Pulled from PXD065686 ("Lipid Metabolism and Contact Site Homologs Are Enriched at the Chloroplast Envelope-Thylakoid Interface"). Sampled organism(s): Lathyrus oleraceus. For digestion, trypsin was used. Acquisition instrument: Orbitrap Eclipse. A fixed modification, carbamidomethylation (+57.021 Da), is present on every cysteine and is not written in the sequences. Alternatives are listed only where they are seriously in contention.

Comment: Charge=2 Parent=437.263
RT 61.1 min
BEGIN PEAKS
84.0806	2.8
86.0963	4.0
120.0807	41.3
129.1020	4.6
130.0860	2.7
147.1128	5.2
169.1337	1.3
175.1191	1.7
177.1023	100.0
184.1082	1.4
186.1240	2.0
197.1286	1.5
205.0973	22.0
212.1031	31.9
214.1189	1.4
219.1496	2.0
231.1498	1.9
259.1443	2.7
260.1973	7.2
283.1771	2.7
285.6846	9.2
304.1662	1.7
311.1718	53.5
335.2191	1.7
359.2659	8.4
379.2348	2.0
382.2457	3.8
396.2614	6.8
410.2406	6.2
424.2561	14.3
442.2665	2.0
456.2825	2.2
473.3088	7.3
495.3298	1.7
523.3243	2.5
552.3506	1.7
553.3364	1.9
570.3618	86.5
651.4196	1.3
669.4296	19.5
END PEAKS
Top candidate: GFVPNVLK, probability 0.99
PTMs: none | Molecular formula: C42H68N10O10 | Calculated mass: 872.5120 Da | Explained intensity: 93% | Bonds covered: 6 of 7 | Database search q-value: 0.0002 | Measured neutral mass: 872.511 Da
Identified fragments: 147.1128: y1 +K, 260.1973: y2 +L, 359.2659: y3 +V, 473.3088: y4 +N, 570.3618: y5 +P, 285.6846: y5++, 669.4296: y6 +V, 335.2191: y6++, 205.0973: b2 +GF, 304.1662: b3 +V, 129.1020: y1-H2O, 130.0860: y1-NH3, 456.2825: y4-NH3, 553.3364: y5-NH3, 177.1023: a2, 169.1337: VP-CO internal, 184.1082: PN-CO internal, 186.1240: NV-CO internal, 197.1286: VP internal, 212.1031: PN internal, 214.1189: NV internal, 311.1718: VPN internal, 410.2406: VPNV internal, 424.2561: PNVL internal, 84.0806: imm. K-NH3, 86.0963: imm. L/I, 120.0807: imm. F